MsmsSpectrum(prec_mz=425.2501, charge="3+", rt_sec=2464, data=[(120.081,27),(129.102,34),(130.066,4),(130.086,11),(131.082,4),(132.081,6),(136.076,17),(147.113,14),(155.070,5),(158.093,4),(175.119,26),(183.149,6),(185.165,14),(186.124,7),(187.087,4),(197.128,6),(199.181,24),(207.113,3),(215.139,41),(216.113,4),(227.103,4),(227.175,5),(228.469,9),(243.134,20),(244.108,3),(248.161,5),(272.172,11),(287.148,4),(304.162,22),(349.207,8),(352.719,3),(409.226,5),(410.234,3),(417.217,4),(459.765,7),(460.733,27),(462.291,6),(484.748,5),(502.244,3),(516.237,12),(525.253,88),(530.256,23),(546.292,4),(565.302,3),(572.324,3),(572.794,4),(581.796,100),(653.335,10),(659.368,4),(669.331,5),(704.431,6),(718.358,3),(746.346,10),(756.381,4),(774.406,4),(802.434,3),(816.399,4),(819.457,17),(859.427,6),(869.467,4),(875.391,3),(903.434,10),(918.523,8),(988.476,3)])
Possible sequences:
1) LELVDNKITTK | 99%
Share of listed intensity explained: 25%
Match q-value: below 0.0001
Protein match: Serine/threonine-protein kinase PRP4 homolog (PRP4K, Q13523)
Location: 171-181
Protein's organism: Homo sapiens
Measured neutral mass: 1272.728 Da
Order not fixed by the main ion series: L1-E2, N6-K7
Fragment annotation: 215.139: a2+, 129.102: y1-H2O+, 243.134: b2+, 819.457: y7+, 147.113: y1+, 130.086: y1-NH3+, 349.207: y3+, 918.523: y8+, 459.765: y8++, 462.291: y4+, 704.431: y6+, 248.161: y2+, 410.234: y7++, 572.324: y10-NH3++, 802.434: y7-NH3+, 352.719: y6++

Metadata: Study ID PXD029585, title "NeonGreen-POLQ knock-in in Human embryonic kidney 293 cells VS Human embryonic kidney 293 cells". Sample: Homo sapiens. Sample details: strain: HEK-293T; material: nuclear extract; extract: mNeonGreen-Trap immunoprecipitation. Proteolysis was carried out with trypsin. Peptides were fragmented with HCD and the spectra were recorded on Orbitrap Exploris 480.